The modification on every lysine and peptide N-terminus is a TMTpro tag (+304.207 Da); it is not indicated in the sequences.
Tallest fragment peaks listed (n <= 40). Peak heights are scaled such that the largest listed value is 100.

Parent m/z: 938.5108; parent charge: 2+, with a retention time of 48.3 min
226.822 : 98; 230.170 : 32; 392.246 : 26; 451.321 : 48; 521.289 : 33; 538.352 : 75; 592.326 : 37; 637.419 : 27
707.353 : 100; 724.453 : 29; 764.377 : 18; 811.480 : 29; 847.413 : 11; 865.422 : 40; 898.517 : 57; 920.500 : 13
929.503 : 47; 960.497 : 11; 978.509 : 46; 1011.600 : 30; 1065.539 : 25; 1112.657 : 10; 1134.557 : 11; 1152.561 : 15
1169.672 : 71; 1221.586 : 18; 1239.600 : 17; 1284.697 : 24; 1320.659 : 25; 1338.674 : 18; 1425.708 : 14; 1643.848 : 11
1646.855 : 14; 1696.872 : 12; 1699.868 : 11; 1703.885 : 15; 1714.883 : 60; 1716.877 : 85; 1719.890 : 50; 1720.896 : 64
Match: SEADGTLSSSVSK
Probability: 99%
Modifications: only the fixed ones | Monoisotopic mass: 1875.0082 Da | Error: -0.6 ppm | Cleavages seen: 12 of 12 | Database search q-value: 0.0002 | From protein: Aspartate--tRNA(Asp/Asn) ligase (aspS, Q6MI59) | Residues: 398-410 | Species: Bdellovibrio bacteriovorus | Observed mass: 1875.007 Da
Peak annotations:
226.822 : 98 = ?; 230.170 : 32 = ?; 392.246 : 26 = b1; 451.321 : 48 = y1; 521.289 : 33 = b2; 538.352 : 75 = y2; 592.326 : 37 = b3; 637.419 : 27 = y3
707.353 : 100 = b4; 724.453 : 29 = y4; 764.377 : 18 = b5; 811.480 : 29 = y5; 847.413 : 11 = b6-18; 865.422 : 40 = b6; 898.517 : 57 = y6; 920.500 : 13 = ?
929.503 : 47 = prec-18^2; 960.497 : 11 = b7-18; 978.509 : 46 = b7; 1011.600 : 30 = y7; 1065.539 : 25 = b8; 1112.657 : 10 = y8; 1134.557 : 11 = b9-18; 1152.561 : 15 = b9
1169.672 : 71 = y9; 1221.586 : 18 = b10-18; 1239.600 : 17 = b10; 1284.697 : 24 = y10; 1320.659 : 25 = b11-18; 1338.674 : 18 = b11; 1425.708 : 14 = b12; 1643.848 : 11 = ?
1646.855 : 14 = ?; 1696.872 : 12 = ?; 1699.868 : 11 = ?; 1703.885 : 15 = ?; 1714.883 : 60 = ?; 1716.877 : 85 = ?; 1719.890 : 50 = ?; 1720.896 : 64 = ?

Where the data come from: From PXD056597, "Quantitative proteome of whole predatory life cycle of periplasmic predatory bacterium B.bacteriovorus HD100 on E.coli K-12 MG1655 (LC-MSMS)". The origin of the sample is Bdellovibrio bacteriovorus HD100. Sample details: strain: HD100 and K-12 MG1655; material: cell pellet; genotype: wild type; medium: Ca/HEPES buffer. Protease for the digest: trypsin. MS/MS acquired on Orbitrap Fusion Lumos.